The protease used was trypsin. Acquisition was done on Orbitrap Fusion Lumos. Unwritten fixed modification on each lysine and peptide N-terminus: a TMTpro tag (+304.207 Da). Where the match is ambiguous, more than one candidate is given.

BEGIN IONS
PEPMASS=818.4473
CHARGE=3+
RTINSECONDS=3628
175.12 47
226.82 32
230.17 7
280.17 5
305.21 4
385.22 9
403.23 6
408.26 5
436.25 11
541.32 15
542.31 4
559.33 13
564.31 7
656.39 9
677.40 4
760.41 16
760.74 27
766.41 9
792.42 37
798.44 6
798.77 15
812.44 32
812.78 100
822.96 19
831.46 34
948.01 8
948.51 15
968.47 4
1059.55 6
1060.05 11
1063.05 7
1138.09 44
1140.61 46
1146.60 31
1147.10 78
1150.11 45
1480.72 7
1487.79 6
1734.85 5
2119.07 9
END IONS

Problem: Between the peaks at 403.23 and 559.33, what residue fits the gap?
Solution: Gap 156.10: arginine (R), residue mass 156.10.

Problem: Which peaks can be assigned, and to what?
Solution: 175.12: y1+, 403.23: y3+, 559.33: y4+, 280.17: y4++, 831.46: y11++, 436.25: b1+, 564.31: b2+, 677.40: b3+, 792.42: b4+, 656.39: b6++, 948.01: b11++, 385.22: y3-H2O+, 541.32: y4-H2O+, 542.31: y4-NH3+, 408.26: a1+, 812.44: prec-H2O+++, 812.78: prec-NH3+++, 305.21: cleaved tag, 948.51: b11++ 13C

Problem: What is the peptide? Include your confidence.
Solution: MQIDSKPEELDRLDR [very strong]

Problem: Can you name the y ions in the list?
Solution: y1, y3, y4 and y11.

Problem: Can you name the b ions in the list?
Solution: b1, b2, b3, b4, b6 and b11.

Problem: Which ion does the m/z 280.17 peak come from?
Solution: You are looking at y4++ at m/z 280.17, which corresponds to the last 4 residues (RLDR), charge 2+.

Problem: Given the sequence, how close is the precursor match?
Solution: The error is -1.6 ppm, given a calculated m/z of 818.4486.